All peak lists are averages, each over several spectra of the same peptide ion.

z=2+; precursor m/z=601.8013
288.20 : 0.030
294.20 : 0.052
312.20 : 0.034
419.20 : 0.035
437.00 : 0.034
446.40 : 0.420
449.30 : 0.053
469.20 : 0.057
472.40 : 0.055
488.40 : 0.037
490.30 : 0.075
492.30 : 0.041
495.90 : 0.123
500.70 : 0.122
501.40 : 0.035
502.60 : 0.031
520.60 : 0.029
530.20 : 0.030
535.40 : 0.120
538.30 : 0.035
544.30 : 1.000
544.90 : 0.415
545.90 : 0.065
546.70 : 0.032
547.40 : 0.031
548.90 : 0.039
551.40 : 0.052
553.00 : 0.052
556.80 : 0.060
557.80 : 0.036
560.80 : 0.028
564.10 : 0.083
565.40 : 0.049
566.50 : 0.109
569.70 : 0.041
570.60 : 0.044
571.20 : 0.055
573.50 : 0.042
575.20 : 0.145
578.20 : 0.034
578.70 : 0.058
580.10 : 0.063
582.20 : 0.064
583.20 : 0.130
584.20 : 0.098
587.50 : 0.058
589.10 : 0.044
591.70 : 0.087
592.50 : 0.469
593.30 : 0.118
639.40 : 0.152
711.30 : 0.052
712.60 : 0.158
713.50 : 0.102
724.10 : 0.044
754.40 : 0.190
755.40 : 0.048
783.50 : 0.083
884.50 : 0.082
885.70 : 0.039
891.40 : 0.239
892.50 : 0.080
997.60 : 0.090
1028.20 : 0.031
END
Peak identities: 288.20: y2, 492.30: y4, 639.40: y5, 754.40: y6, 891.40: y7, 446.40: y7++, 495.90: y8++, 544.30: y9++, 312.20: b3, 449.30: b4, 564.10: b5, 711.30: b6, 535.40: y9-H2O++, 294.20: b3-H2O, 592.50: p-H2O++, 755.40: y6 iso1, 892.50: y7 iso1
Rank 1: DPVHDFGFLR, probability 99%
Chemical formula: C56H79N15O15 | Intensity explained: 49% | Backbone bonds with an ion: 7 of 9 | Order taken from the database: G7-F8, L9-R10

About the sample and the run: Sample species: Schizosaccharomyces pombe. Peptide fragmentation: CID. Fragment tolerance: 0.5 m/z.